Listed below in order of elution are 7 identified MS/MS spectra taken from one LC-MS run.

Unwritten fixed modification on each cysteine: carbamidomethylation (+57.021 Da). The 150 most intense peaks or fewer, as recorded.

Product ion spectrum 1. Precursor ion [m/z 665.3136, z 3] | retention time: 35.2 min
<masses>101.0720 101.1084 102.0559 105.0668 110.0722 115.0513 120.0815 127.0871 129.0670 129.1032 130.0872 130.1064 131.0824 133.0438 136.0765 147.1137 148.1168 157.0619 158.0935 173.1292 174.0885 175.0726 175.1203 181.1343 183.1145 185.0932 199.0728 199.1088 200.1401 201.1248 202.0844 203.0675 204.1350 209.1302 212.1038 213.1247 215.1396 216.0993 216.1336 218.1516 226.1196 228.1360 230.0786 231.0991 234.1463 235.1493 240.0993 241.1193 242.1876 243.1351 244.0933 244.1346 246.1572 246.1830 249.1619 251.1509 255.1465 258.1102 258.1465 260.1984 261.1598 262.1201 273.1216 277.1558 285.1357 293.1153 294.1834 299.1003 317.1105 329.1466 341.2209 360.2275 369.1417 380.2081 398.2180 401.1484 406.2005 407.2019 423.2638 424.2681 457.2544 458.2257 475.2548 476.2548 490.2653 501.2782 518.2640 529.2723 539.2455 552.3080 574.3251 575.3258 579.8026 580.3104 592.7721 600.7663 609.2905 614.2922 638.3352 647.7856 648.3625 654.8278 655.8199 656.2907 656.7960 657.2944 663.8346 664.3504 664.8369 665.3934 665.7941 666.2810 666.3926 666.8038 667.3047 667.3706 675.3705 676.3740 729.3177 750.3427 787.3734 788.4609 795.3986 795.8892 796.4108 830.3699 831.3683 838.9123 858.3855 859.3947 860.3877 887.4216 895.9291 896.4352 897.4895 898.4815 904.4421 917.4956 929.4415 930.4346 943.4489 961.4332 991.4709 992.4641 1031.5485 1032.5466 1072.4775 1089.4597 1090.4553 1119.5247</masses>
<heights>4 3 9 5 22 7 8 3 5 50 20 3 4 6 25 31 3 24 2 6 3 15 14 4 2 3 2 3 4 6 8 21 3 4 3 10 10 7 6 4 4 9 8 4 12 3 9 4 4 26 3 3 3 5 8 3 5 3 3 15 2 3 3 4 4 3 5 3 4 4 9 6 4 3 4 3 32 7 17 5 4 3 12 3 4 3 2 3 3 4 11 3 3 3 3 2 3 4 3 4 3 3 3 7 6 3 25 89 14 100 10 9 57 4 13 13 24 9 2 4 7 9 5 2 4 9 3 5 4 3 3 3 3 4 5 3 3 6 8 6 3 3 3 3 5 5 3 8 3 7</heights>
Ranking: {"SDNSSDNNKNELTVDNVK as its M+1 isotope": 0.99}
Molecular formula: C78H129N25O36
Ions assigned: y1 at 147.1137, y2 at 246.1830, y3 at 360.2275, y4 at 475.2548, y5 at 574.3251, y6 at 675.3705, y7 at 788.4609, y8 at 917.4956, y9 at 1031.5485, y14(2+) at 795.3986, y15(2+) at 838.9123, y16(2+) at 895.9291, b2 at 203.0675, b3 at 317.1105, y1-H2O at 129.1032, y1-NH3 at 130.0872, y4-NH3 at 458.2257, y16-NH3(2+) at 887.4216, b3-H2O at 299.1003, a2 at 175.0726, VDN internal at 329.1466, imm(K) at 101.1084, imm(E) at 102.0559, y1-H2O+i at 130.1064, y1+i at 148.1168, y4+i at 476.2548, y5+i at 575.3258, y6+i at 676.3740, y16(2+)+i at 896.4352, y9+i at 1032.5466

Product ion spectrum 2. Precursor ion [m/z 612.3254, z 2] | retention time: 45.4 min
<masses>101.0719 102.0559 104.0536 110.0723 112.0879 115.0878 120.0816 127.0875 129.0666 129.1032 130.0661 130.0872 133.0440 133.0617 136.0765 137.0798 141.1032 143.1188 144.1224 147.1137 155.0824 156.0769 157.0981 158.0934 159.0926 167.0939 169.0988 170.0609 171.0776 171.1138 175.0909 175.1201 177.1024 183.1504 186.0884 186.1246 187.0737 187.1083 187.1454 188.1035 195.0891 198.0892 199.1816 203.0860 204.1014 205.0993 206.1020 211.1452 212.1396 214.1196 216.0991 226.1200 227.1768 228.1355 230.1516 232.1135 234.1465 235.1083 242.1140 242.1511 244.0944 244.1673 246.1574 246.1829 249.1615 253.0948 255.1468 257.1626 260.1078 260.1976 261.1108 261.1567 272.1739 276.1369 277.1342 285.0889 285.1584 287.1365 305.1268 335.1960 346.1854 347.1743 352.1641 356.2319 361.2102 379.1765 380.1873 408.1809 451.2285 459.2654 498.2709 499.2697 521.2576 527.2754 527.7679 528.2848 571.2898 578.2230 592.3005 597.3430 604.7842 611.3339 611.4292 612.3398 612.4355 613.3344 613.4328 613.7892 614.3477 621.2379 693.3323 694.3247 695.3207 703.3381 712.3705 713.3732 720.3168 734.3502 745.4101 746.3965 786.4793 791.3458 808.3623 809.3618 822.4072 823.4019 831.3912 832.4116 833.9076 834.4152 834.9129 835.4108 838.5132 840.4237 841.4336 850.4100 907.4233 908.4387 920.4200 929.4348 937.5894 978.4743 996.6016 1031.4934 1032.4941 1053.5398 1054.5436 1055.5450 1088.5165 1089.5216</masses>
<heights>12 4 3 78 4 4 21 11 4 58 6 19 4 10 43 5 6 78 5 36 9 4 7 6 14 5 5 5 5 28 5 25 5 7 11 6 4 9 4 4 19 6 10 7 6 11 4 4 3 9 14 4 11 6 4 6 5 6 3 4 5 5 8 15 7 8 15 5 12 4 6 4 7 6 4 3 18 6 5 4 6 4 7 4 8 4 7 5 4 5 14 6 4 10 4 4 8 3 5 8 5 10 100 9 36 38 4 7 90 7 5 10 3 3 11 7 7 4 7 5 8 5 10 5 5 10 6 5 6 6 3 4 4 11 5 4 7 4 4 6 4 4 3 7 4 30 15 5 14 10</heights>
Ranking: {"AVGGVQDVHDVK": 0.99}
Molecular formula: C52H86N16O18
Ions assigned: y1 at 147.1137, y2 at 246.1829, y3 at 361.2102, y4 at 498.2709, y5 at 597.3430, y6 at 712.3705, y7 at 840.4237, y10 at 1053.5398, y10(2+) at 527.2754, b2 at 171.1138, b3 at 228.1355, b4 at 285.1584, b10 at 978.4743, y1-H2O at 129.1032, y1-NH3 at 130.0872, y7-NH3 at 823.4019, a2 at 143.1188, a4 at 257.1626, VGG internal at 214.1196, DVH internal at 352.1641, imm(Q) at 101.0719, imm(H) at 110.0723, a2+i at 144.1224, y4+i at 499.2697, y6+i at 713.3732, y7+i at 841.4336, y10+i at 1054.5436, y10+2i at 1055.5450

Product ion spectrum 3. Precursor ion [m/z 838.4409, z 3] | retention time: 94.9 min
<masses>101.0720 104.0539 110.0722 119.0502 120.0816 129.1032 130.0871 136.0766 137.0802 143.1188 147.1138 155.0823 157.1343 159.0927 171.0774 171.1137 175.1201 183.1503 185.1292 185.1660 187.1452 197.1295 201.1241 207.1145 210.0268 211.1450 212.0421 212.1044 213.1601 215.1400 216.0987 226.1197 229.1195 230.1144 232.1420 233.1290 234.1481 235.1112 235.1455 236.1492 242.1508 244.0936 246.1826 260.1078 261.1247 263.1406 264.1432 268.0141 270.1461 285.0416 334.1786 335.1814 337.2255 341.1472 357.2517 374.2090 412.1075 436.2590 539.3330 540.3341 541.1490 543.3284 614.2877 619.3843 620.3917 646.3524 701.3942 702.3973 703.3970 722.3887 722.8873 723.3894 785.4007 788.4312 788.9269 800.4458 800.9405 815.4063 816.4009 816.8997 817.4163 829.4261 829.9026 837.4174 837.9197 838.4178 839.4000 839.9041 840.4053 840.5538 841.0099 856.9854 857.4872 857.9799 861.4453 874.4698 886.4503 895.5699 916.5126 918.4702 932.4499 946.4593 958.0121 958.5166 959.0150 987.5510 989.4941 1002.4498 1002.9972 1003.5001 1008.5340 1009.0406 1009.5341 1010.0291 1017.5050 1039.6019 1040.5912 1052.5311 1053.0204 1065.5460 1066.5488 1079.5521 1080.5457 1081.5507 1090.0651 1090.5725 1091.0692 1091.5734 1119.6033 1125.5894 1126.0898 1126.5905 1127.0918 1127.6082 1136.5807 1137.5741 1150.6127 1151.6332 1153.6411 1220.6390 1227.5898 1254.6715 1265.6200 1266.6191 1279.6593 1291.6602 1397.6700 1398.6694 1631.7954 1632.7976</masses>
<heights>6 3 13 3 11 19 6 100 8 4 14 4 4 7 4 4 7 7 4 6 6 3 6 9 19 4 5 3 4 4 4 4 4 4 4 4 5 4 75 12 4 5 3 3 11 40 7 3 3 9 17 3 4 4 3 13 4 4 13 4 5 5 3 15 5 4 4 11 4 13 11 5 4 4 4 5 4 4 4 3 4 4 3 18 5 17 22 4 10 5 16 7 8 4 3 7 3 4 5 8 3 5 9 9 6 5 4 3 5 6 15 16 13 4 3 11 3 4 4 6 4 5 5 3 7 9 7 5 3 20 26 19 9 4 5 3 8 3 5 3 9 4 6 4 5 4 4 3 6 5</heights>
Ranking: {"YVAYTSDIGESFRPVAHPYLVK as its M+1 isotope": 0.90}
Molecular formula: C118H174N28O33
Ions assigned: y1 at 147.1138, y2 at 246.1826, y5 at 619.3843, y14(2+) at 800.4458, y15(2+) at 856.9854, y17(2+) at 958.0121, y18(2+) at 1008.5340, y19(2+) at 1090.0651, y20(2+) at 1125.5894, b2 at 263.1406, b3 at 334.1786, y1-H2O at 129.1032, y1-NH3 at 130.0871, a2 at 235.1455, VA-CO internal at 143.1188, VA internal at 171.1137, LV-CO internal at 185.1660, PV internal at 197.1295, DI-CO internal at 201.1241, AY-CO internal at 207.1145, LV internal at 213.1601, DI internal at 229.1195, PY-CO internal at 233.1290, AY internal at 235.1112, PY internal at 261.1247, PYL internal at 374.2090, imm(H) at 110.0722, imm(F) at 120.0816, imm(Y) at 136.0766, imm(Y)+i at 137.0802, a2+i at 236.1492, b2+i at 264.1432, b3+i at 335.1814, y5+i at 620.3917, y14(2+)+i at 800.9405, y15(2+)+i at 857.4872, y17(2+)+i at 958.5166, y17(2+)+2i at 959.0150, y18(2+)+i at 1009.0406, y18(2+)+2i at 1009.5341, y18(2+)+3i at 1010.0291, y19(2+)+i at 1090.5725, y19(2+)+2i at 1091.0692, y19(2+)+3i at 1091.5734, y20(2+)+i at 1126.0898, y20(2+)+2i at 1126.5905, y20(2+)+3i at 1127.0918

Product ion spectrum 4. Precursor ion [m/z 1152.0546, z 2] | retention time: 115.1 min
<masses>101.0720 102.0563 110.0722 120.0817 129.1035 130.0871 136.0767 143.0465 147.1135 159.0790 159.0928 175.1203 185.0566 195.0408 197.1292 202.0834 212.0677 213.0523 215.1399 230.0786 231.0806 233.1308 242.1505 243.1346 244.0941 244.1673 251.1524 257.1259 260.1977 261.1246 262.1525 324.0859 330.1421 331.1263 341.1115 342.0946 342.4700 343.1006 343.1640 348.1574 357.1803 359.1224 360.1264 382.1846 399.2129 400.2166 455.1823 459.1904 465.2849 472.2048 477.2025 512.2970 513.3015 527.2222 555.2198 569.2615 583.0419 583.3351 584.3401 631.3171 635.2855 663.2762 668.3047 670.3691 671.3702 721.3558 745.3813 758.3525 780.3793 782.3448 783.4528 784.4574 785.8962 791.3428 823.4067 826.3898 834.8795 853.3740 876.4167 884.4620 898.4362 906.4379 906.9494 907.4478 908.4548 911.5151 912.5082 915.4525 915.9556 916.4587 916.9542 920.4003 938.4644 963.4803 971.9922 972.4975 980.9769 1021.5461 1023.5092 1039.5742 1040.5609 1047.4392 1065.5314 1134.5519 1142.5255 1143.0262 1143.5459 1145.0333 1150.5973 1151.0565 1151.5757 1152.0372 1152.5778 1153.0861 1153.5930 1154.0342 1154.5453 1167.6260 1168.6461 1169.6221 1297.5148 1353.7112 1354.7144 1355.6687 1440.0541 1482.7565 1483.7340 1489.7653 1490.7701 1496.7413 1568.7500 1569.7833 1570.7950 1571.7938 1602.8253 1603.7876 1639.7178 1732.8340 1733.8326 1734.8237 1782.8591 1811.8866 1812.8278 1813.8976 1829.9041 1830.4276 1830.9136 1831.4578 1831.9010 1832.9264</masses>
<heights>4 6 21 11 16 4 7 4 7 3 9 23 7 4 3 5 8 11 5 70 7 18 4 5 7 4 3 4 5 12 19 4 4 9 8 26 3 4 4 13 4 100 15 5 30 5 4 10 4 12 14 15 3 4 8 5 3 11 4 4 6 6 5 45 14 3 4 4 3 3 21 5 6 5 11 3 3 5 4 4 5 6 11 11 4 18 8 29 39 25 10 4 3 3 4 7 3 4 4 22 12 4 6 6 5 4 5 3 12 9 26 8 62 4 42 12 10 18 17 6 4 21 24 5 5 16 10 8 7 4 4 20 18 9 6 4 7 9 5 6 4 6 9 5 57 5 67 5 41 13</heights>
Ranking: {"DNELPYSEWQQQISALHSR as its M+2 isotope": 0.99}
Molecular formula: C100H149N29O34
Ions assigned: y1 at 175.1203, y2 at 262.1525, y3 at 399.2129, y4 at 512.2970, y5 at 583.3351, y6 at 670.3691, y7 at 783.4528, y8 at 911.5151, y9 at 1039.5742, y10 at 1167.6260, y11 at 1353.7112, y12 at 1482.7565, y13 at 1569.7833, y15 at 1829.9041, y15(2+) at 915.4525, y16(2+) at 971.9922, b2 at 230.0786, b3 at 359.1224, b4 at 472.2048, b5 at 569.2615, y3-NH3 at 382.1846, y15-H2O at 1811.8866, y15-NH3(2+) at 906.9494, y16-NH3(2+) at 963.4803, b2-H2O at 212.0677, b2-NH3 at 213.0523, b3-H2O at 341.1115, b3-NH3 at 342.0946, b4-NH3 at 455.1823, a2 at 202.0834, a3 at 331.1263, precursor(2+) at 1151.0565, SA internal at 159.0790, EL-CO internal at 215.1399, PY-CO internal at 233.1308, QI internal at 242.1505, EL internal at 243.1346, NE internal at 244.0941, LH internal at 251.1524, QQ internal at 257.1259, PY internal at 261.1246, PYS internal at 348.1574, NEL internal at 357.1803, PYSE internal at 477.2025, PYSEWQ internal at 791.3428, imm(Q) at 101.0720, imm(E) at 102.0563, imm(H) at 110.0722, imm(Y) at 136.0767, imm(W) at 159.0928, b2+i at 231.0806, b3-NH3+i at 343.1006, b3+i at 360.1264, y3+i at 400.2166, y4+i at 513.3015, y5+i at 584.3401, y6+i at 671.3702, y7+i at 784.4574, y15-NH3(2+)+i at 907.4478, y15(2+)+i at 915.9556, y15(2+)+2i at 916.4587, y15(2+)+3i at 916.9542, y16(2+)+i at 972.4975, y11+i at 1354.7144, y13+i at 1570.7950, y13+2i at 1571.7938, y15+i at 1830.9136

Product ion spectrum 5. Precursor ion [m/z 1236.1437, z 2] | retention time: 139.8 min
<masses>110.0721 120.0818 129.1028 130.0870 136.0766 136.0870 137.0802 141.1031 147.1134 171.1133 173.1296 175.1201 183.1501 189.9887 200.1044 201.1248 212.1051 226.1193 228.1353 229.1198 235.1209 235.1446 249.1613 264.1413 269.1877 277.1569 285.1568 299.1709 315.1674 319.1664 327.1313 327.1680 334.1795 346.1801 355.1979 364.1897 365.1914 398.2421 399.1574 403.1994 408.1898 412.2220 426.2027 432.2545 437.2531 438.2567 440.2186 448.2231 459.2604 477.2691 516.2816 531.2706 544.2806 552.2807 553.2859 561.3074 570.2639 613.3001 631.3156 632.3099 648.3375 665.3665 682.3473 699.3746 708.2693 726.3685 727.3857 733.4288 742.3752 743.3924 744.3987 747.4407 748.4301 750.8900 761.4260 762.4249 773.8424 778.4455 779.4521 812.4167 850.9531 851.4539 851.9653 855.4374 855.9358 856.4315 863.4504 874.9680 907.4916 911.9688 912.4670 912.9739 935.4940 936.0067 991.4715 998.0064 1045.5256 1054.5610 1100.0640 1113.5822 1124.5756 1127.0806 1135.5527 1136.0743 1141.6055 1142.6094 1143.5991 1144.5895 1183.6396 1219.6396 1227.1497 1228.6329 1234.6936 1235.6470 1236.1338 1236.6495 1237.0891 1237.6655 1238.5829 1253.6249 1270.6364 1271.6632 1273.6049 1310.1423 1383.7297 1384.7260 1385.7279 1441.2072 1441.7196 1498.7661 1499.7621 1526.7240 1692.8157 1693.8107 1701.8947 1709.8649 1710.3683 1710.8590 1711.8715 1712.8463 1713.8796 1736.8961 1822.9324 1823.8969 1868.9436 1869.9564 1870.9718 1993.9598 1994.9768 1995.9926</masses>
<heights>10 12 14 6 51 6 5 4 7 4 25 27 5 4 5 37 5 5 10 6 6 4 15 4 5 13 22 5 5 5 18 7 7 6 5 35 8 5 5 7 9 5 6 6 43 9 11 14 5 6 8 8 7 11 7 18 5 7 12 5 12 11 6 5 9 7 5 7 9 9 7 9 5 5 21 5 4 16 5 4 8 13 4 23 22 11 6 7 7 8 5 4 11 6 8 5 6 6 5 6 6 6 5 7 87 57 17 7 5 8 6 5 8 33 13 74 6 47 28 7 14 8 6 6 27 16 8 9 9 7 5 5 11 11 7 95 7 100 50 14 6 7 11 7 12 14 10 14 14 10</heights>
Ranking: {"TVYLGNLPNDLEPHELLDYVR as its M+1 isotope": 0.99}
Molecular formula: C112H172N28O35
Ions assigned: y1 at 175.1201, y3 at 437.2531, y4 at 552.2807, y5 at 665.3665, y6 at 778.4455, y7 at 907.4916, y9 at 1141.6055, y10 at 1270.6364, y11 at 1383.7297, y12 at 1498.7661, y14 at 1709.8649, y14(2+) at 855.4374, y15 at 1822.9324, y15(2+) at 911.9688, b2 at 201.1248, b3 at 364.1897, b4 at 477.2691, b6 at 648.3375, b7 at 761.4260, b15 at 1692.8157, y9-NH3 at 1124.5756, y10-NH3 at 1253.6249, y18-NH3(2+) at 1045.5256, y19-NH3(2+) at 1127.0806, b3-H2O at 346.1801, b4-H2O at 459.2604, b5-H2O at 516.2816, b6-NH3 at 631.3156, a2 at 173.1296, a7 at 733.4288, precursor-NH3(2+) at 1227.1497, precursor(2+) at 1235.6470, LG internal at 171.1133, PN internal at 212.1051, NL internal at 228.1353, DL internal at 229.1198, PH internal at 235.1209, YL-CO internal at 249.1613, YL internal at 277.1569, LGN internal at 285.1568, PND internal at 327.1313, YLG internal at 334.1795, LGNL internal at 398.2421, LPND internal at 440.2186, YLGN internal at 448.2231, imm(H) at 110.0721, imm(Y) at 136.0766, imm(Y)+i at 137.0802, b3+i at 365.1914, y3+i at 438.2567, y4+i at 553.2859, b7+i at 762.4249, y6+i at 779.4521, y14(2+)+i at 855.9358, y14(2+)+2i at 856.4315, y15(2+)+i at 912.4670, y15(2+)+2i at 912.9739, y9+i at 1142.6094, y11+i at 1384.7260, y11+2i at 1385.7279, y12+i at 1499.7621, b15+i at 1693.8107, y14+i at 1710.8590, y14+2i at 1711.8715

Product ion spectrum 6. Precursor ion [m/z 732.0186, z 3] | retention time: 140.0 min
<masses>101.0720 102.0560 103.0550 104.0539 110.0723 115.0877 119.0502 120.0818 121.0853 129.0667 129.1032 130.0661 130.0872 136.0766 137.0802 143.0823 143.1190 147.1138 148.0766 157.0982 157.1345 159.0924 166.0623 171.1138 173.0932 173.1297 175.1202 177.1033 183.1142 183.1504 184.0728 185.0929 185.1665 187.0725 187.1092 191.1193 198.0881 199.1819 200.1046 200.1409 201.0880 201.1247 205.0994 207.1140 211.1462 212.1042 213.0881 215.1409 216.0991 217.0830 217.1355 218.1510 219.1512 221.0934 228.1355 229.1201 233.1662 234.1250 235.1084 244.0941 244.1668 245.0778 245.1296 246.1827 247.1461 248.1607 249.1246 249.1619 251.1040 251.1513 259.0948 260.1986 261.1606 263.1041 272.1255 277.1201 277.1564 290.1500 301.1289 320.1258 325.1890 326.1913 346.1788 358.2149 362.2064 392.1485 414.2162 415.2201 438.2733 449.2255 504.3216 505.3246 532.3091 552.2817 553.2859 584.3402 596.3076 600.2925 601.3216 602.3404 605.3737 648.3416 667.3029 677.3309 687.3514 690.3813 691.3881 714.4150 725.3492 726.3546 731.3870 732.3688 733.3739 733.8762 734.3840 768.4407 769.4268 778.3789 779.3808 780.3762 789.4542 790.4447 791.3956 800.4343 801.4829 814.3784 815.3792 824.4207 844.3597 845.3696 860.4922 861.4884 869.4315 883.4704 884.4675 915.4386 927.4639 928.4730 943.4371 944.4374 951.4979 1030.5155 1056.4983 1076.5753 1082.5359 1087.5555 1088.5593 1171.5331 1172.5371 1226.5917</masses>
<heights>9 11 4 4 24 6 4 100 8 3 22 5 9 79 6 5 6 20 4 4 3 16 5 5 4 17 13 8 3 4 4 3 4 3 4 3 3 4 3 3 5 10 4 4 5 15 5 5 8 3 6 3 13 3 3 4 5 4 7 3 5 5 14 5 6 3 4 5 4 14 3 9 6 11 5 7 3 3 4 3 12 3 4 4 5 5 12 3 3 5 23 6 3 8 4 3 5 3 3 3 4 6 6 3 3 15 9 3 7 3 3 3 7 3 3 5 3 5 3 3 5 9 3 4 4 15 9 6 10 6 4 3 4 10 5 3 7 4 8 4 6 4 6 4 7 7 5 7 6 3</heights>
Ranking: {"IHYWEDVYGFDYTPFIK as its M+1 isotope": 0.99}
Molecular formula: C109H141N21O28
Ions assigned: y1 at 147.1138, y2 at 260.1986, y4 at 504.3216, y5 at 605.3737, y6 at 768.4407, y7 at 883.4704, y9 at 1087.5555, b2 at 251.1513, b3 at 414.2162, b4 at 600.2925, b6 at 844.3597, b7 at 943.4371, y1-H2O at 129.1032, y1-NH3 at 130.0872, a7 at 915.4386, GF-CO internal at 177.1033, GF internal at 205.0994, ED-CO internal at 217.0830, PF-CO internal at 217.1355, YG internal at 221.0934, FI-CO internal at 233.1662, FD-CO internal at 235.1084, ED internal at 245.0778, PF internal at 245.1296, FI internal at 261.1606, FD internal at 263.1041, HY internal at 301.1289, GFD internal at 320.1258, TPF internal at 346.1788, PFI internal at 358.2149, imm(E) at 102.0560, imm(H) at 110.0723, imm(F) at 120.0818, imm(Y) at 136.0766, imm(W) at 159.0924, imm(F)+i at 121.0853, imm(Y)+i at 137.0802, b3+i at 415.2201, y4+i at 505.3246, b6+i at 845.3696, y7+i at 884.4675, b7+i at 944.4374, y9+i at 1088.5593

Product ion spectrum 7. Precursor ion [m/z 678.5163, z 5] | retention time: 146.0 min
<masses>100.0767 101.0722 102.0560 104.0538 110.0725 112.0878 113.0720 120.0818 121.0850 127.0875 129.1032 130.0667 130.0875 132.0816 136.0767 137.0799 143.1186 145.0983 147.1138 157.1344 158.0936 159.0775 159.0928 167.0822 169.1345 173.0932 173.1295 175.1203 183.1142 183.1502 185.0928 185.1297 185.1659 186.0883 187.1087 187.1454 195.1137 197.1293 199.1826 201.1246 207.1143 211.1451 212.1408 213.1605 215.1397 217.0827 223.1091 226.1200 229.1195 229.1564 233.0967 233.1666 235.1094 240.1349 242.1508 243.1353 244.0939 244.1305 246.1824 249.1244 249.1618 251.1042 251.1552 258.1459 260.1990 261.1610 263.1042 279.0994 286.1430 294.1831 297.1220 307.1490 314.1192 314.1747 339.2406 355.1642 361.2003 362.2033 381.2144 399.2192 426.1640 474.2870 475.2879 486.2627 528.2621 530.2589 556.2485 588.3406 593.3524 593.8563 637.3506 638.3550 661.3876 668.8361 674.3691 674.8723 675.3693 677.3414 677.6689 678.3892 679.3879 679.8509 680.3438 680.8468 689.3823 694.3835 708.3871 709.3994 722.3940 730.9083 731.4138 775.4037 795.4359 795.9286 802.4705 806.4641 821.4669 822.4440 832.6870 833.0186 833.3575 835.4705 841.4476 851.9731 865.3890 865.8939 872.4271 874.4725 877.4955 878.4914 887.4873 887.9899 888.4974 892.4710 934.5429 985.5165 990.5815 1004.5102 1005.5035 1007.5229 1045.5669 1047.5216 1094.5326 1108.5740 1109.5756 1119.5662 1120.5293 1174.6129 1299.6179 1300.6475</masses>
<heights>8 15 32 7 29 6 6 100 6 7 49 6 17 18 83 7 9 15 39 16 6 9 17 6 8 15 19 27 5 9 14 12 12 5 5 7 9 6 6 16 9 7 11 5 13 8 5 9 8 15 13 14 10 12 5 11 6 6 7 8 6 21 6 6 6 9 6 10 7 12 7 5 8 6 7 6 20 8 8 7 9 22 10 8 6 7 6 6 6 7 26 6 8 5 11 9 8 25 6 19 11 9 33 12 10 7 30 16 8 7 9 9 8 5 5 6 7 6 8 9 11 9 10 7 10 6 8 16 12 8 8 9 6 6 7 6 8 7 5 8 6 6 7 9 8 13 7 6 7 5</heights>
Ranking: {"ATDKNTEEDDEEDIKFDHFTDALAYLWR as its M+1 isotope": 0.90}
Molecular formula: C149H215N37O54
Ions assigned: y1 at 175.1203, y2 at 361.2003, y3 at 474.2870, y4 at 637.3506, y5 at 708.3871, y6 at 821.4669, y9 at 1108.5740, b2 at 173.0932, b5 at 530.2589, b21(3+) at 832.6870, y1-NH3 at 158.0936, b6-H2O(2+) at 307.1490, a2 at 145.0983, KFDH internal at 528.2621, imm(E) at 102.0560, imm(H) at 110.0725, imm(R-NH3) at 112.0878, imm(F) at 120.0818, imm(Y) at 136.0767, imm(W) at 159.0928, imm(F)+i at 121.0850, imm(Y)+i at 137.0799, y2+i at 362.2033, y3+i at 475.2879, y4+i at 638.3550, b21(3+)+i at 833.0186, b21(3+)+2i at 833.3575, y9+i at 1109.5756

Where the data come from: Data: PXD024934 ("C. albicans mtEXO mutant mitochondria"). The sample under study is from Candida albicans. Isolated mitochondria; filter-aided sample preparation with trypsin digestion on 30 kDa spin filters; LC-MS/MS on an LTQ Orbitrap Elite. Recorded for this sample: material: isolated mitochondria; extract: FASP trypsin digest. The protease used was trypsin. MS2 spectra: HCD, acquired on LTQ Orbitrap Elite.